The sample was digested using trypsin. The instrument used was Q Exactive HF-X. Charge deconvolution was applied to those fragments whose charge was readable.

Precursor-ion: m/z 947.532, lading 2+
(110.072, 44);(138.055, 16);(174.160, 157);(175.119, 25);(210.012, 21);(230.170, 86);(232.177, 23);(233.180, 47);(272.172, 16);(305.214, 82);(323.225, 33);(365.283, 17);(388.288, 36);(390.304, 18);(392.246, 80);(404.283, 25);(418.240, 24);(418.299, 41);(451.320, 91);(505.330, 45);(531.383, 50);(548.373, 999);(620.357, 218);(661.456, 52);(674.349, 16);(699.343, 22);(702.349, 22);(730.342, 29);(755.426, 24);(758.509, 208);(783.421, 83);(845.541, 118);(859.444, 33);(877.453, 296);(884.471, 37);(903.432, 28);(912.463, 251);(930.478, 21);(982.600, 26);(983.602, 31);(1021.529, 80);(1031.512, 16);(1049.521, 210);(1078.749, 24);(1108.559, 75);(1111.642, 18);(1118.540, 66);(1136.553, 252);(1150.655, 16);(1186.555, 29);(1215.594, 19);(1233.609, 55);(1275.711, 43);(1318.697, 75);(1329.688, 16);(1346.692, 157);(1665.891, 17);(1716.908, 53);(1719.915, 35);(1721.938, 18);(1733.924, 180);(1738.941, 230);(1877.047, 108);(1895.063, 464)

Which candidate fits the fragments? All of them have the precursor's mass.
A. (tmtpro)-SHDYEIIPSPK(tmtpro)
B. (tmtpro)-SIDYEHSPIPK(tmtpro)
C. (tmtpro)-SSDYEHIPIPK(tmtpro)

B, that is, (tmtpro)-SIDYEHSPIPK(tmtpro). The b and y ions that match come to 6 for A, 16 for B and 8 for C.

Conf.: high, 99%
Ion assignments: 110.072: imm H, 305.214: whole tag, 392.246: b1, 451.320: y1, 505.330: b2, 548.373: y2, 620.357: b3, 661.456: y3, 755.426: a4, 758.509: y4, 783.421: b4, 845.541: y5, 884.471: a5, 912.463: b5, 982.600: y6, 983.602: y6 iso1, 1021.529: a6, 1031.512: b6-H2O, 1049.521: b6, 1108.559: a7, 1111.642: y7, 1118.540: b7-H2O, 1136.553: b7, 1215.594: b8-H2O, 1233.609: b8, 1318.697: a9, 1346.692: b9